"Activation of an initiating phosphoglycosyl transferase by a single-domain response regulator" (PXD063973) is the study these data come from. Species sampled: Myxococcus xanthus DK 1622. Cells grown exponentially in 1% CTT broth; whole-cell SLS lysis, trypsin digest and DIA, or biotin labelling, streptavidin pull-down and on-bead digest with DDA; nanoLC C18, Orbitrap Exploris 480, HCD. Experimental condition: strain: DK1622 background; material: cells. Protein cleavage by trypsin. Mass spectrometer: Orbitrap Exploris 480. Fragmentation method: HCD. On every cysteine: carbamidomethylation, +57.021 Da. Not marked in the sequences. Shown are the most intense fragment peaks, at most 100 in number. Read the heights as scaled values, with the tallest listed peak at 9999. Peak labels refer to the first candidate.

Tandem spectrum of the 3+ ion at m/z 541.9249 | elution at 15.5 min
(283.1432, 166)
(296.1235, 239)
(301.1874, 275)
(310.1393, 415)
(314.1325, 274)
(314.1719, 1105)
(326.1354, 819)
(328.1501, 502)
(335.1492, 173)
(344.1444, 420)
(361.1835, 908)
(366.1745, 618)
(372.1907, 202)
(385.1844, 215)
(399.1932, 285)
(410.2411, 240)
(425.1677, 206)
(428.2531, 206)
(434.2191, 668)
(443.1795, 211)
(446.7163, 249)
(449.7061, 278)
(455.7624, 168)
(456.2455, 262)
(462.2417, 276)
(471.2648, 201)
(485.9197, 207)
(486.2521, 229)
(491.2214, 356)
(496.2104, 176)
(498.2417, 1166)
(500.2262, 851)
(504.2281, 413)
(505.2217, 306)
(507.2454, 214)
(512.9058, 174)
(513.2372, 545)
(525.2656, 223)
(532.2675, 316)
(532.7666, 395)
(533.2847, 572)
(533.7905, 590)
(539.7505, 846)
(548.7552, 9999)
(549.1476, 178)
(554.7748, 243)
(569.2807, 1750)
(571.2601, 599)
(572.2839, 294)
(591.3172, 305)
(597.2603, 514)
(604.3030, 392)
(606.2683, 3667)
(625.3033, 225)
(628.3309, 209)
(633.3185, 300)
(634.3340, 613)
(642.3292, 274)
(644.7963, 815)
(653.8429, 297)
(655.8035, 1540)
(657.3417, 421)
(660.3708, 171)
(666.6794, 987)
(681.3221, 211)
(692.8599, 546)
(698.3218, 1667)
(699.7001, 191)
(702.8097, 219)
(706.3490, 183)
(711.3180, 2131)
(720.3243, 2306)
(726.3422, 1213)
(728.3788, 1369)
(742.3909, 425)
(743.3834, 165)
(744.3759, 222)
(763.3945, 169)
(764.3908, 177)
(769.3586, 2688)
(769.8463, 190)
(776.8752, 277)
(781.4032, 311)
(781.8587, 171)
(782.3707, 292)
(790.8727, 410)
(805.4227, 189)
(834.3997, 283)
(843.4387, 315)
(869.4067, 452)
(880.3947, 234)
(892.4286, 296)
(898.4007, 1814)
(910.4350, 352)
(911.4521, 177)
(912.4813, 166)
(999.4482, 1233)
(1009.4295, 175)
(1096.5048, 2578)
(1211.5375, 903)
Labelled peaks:
ion	m/z
internal DPT-H2O	296.12
internal PTE-H2O	310.14
internal DPT	314.13
b3+	314.17
internal EVD-H2O	326.14
internal PTE	328.15
internal EVD	344.14
y3+	361.18
y7++	385.18
internal DPTE	443.18
y8++	449.71
y9-H2O++	491.22
y4+	498.24
y9++	500.23
y10-H2O++	539.75
y10++	548.76
y5+	569.28
y11-H2O++	597.26
y11++	606.27
y12++	655.80
y6+	698.32
y13-H2O++	711.32
y13++	720.32
y7+	769.36
y14++	776.88
y8-H2O+	880.39
y8+	898.40
y9+	999.45
y10+	1096.50
y11+	1211.54
Top candidate: AIEVDPTEAEAHRDA (99%)
Modified residues: none
Backbone bonds with an ion: 12 of 14
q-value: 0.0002
Source protein: Tetratricopeptide repeat protein (MXAN_3218, Q1D7F6)
Residues: 65-79
Measured neutral mass: 1622.753 Da
Order not fixed by the main ion series: R13-A15